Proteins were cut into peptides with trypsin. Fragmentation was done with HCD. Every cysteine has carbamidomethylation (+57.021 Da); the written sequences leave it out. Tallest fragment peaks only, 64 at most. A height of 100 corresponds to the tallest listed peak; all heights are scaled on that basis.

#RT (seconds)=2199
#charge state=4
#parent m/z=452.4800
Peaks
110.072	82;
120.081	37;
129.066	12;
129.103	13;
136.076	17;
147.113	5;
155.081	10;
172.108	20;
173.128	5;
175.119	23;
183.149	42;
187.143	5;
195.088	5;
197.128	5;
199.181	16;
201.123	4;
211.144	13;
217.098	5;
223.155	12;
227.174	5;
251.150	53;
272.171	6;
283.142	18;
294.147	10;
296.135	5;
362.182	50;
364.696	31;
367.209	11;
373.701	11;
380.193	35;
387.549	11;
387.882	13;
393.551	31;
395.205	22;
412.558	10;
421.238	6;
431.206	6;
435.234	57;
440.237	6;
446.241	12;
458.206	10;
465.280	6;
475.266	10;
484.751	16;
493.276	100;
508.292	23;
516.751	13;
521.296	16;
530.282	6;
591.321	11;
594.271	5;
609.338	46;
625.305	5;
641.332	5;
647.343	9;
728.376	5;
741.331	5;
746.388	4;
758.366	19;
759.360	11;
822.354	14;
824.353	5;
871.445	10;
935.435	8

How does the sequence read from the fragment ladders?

Precursor (4+) at m/z 452.4800: neutral mass 1805.891 Da.

y ions: C-terminus first, starting mass water plus a proton (19.018):
y1 147.113: +128.095 = K
y2 294.147: +147.034 = M(+15.99)
y3 431.206: +137.059 = H
y4 594.271: +163.065 = Y
y6 822.354: +228.083 = a gap consistent with M + P, or N + N
y7 935.435: +113.081 = L/I
Gap from the last y ion to MH+: 871.46 = a gap of unknown composition

b ions, from the N-terminus, starting at a proton (1.007):
b2 251.150: +250.143 = a gap consistent with H + L/I
b3 380.193: +129.043 = E
b4 493.276: +113.083 = L/I
b6 647.343: +154.067 = a gap consistent with G + P

The complement of y 935.435 lies 225.13 from b 647.343: a gap consistent with P + Q

Together the steps give [250.143]EL[154.067][225.13]L[228.083]YHM[Oxidation]K, with each open stretch written as its mass. L is written for L/I.

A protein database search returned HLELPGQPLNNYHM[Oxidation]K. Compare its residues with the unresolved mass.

250.143: HL, 250.143 by calculation
154.067: PG, 154.074 by calculation
225.13: QP, 225.111 by calculation
228.083: NN, 228.086 by calculation
Calculated mass 1805.888 Da; observed 1805.891 Da.

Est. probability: 0.99
Peak identities:
493.276,b4
110.072,immonium H
251.150,b2
362.182,b3-18
380.193,b3
283.142,int PGQ
136.076,immonium Y
484.751,y8-64(2+)
822.354,y6
516.751,y8(2+)
129.103,y1-18
223.155,a2
367.209,y3-64
294.147,y2
871.445,y7-64
475.266,b4-18
647.343,b6
935.435,y7
431.206,y3
465.280,a4
147.113,y1
594.271,y4